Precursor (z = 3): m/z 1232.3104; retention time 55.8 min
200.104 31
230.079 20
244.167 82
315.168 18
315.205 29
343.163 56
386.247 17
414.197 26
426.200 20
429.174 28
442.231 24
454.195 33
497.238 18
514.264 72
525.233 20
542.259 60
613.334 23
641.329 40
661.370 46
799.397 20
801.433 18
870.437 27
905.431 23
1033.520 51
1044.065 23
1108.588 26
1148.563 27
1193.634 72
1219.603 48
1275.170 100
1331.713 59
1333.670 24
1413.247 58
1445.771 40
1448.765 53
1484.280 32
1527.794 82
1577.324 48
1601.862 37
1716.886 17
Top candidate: AQDGGIVSAAYIYGLESGLLDGVIIADKEDGFAAAPK - 0.99
Mods: none; Molecular formula: C166H260N40O55; Calculated monoisotopic mass: 3693.8778 Da; Precursor mass error: +8.5 ppm; Explained intensity: 87%; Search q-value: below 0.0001; Protein: Coenzyme F420 hydrogenase subunit beta (fruB, Q6LXG6); Taxon: Methanococcus maripaludis; Observed mass: 3693.909 Da
Identified fragments:
b2: 200.104
int DGG: 230.079
y2: 244.167
int ADK: 315.168
y3: 315.205
int DGGI: 343.163
b5: 429.174
int YIYG: 497.238
a6: 514.264
b6-17: 525.233
b6: 542.259
a7: 613.334
b7: 641.329
y7: 661.370
b9: 799.397
y16(2+): 801.433
b10: 870.437
y9: 905.431
y21(2+): 1044.065
y22(2+): 1108.588
y11: 1148.563
y24(2+): 1193.634
y12: 1219.603
y25(2+): 1275.170
y26(2+): 1331.713
y27(2+): 1413.247
y14: 1445.771
y28(2+): 1448.765
y29(2+): 1484.280
y30(2+): 1527.794
y31(2+): 1577.324
y16: 1601.862
y17: 1716.886

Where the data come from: The study covers Nitratidesulfovibrio vulgaris str. Hildenborough and Methanococcus maripaludis S2. Experimental condition: material: whole cells; medium: CCMA medium, anaerobic, 37 °C; time: stationary phase. Enzyme: trypsin. Peptides were fragmented with HCD and the spectra were recorded on Orbitrap Exploris 480.